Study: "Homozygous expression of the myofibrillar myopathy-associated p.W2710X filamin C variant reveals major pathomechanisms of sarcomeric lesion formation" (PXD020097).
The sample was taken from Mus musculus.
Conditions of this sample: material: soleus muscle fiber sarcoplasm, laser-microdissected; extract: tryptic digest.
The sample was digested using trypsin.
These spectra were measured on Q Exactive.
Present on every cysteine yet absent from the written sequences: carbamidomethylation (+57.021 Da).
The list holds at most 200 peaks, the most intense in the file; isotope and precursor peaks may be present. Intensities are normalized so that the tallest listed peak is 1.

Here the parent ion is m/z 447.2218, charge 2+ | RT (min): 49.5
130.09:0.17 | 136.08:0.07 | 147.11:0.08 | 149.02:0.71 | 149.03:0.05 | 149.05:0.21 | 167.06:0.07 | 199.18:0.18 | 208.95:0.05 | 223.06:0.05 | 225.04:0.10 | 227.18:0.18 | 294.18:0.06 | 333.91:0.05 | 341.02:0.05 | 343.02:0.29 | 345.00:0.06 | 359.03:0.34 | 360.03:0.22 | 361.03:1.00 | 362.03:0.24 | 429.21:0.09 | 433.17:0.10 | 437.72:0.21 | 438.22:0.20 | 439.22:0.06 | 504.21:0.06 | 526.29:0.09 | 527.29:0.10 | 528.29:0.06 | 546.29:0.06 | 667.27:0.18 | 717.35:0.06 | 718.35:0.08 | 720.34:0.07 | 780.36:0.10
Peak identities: [(667.27, "y5"), (227.18, "b2"), (199.18, "a2"), (130.09, "y1-17"), (780.36, "y6"), (433.17, "y3"), (147.11, "y1"), (136.08, "immonium Y"), (504.21, "y4"), (294.18, "y2")]
Shortlist:
1. ILYADFK with an aluminium ion in place of three protons (+23.958 Da) (unlocalised), 90%
Neutral mass: 892.429 Da